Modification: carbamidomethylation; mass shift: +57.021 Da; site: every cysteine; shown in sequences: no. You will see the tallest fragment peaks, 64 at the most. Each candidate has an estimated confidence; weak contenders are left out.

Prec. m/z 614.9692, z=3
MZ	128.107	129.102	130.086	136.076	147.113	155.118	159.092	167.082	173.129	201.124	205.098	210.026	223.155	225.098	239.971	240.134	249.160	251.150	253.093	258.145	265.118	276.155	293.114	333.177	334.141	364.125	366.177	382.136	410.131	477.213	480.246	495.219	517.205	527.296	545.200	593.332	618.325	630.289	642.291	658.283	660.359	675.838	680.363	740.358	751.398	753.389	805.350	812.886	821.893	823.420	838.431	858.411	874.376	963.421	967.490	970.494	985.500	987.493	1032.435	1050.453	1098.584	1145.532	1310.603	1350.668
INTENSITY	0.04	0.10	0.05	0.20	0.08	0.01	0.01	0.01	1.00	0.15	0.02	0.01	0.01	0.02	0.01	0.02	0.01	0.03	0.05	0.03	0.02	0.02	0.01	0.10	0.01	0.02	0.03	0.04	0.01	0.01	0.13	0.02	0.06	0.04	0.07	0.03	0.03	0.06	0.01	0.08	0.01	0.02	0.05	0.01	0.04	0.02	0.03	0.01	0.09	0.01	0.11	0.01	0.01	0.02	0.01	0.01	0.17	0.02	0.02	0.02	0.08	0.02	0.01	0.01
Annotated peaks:
- y1-H2O+, 129.102
- y1-NH3+, 130.086
- immonium Y, 136.076
- y1+, 147.113
- a2+, 173.129
- b2+, 201.124
- int(FG), 205.098
- int(HL-CO), 223.155
- int(DH-CO), 225.098
- int(HL), 251.150
- int(DH), 253.093
- y2-H2O+, 258.145
- int(YE-CO), 265.118
- y2+, 276.155
- int(YE), 293.114
- y3+, 333.177
- int(FGE), 334.141
- int(EDH-H2O), 364.125
- int(DHL), 366.177
- int(EDH), 382.136
- y4+, 480.246
- int(EDHL), 495.219
- int(YEDH), 545.200
- y5+, 593.332
- y11++, 618.325
- y12++, 675.838
- y6+, 680.363
- y13++, 740.358
- y7+, 751.398
- y14-H2O++, 812.886
- y14++, 821.893
- y8+, 838.431
- y9-H2O+, 967.490
- y9+, 985.500
- y10+, 1098.584
- b10-H2O+, 1145.532
- y12+, 1350.668
Suggested sequence: SLYEDHLFSASIFGEK - 0.99
Formula: C85H123N19O27; Precursor error: +1.2 ppm; Matched intensity: 83%; Backbone bonds with an ion: 14 of 15; Species: Leishmania tarentolae; Measured neutral mass: 1841.886 Da; Residues the ladder does not order: S1-L2

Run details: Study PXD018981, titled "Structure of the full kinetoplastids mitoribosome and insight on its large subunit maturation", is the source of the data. Species listed for the study: Leishmania tarentolae and Trypanosoma cruzi cruzi. The digesting enzyme was trypsin. Instrument = Q Exactive; fragmentation = HCD.